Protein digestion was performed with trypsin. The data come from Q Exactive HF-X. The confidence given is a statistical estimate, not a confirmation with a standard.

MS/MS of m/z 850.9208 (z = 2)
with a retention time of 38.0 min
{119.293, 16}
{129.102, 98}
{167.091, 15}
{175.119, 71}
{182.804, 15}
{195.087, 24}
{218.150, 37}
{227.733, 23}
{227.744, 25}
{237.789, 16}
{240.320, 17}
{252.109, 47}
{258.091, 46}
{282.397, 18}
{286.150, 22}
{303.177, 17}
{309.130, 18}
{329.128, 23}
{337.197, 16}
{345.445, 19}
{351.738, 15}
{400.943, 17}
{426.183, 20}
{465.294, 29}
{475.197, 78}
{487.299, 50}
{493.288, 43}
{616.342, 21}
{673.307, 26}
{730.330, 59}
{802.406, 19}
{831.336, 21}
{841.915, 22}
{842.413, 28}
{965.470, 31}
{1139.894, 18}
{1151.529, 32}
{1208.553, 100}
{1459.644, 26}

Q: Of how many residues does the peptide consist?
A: Number of residues: 16.

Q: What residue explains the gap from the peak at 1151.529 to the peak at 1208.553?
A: The two peaks differ by 57.024; this matches glycine (G), residue mass 57.021.

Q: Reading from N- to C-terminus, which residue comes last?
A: Arginine (R).

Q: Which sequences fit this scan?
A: KIGGHGGEYGEEALQR (prob. 0.99)

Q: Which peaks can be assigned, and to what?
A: internal-GH-CO 167.091; y1 175.119; internal-GH 195.087; internal-GGH 252.109; y2-NH3 286.150; y2 303.177; internal-GGHG 309.130; a5 465.294; y4 487.299; b5 493.288; y5 616.342; y12 2+ 673.307; y14 2+ 730.330; y7 802.406; p-H2O 2+ 841.915; p-NH3 2+ 842.413; y8 965.470; y10 1151.529; y11 1208.553; y14 1459.644

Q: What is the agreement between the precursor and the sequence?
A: Compared with the calculated m/z (850.9212), the error amounts to -0.4 ppm.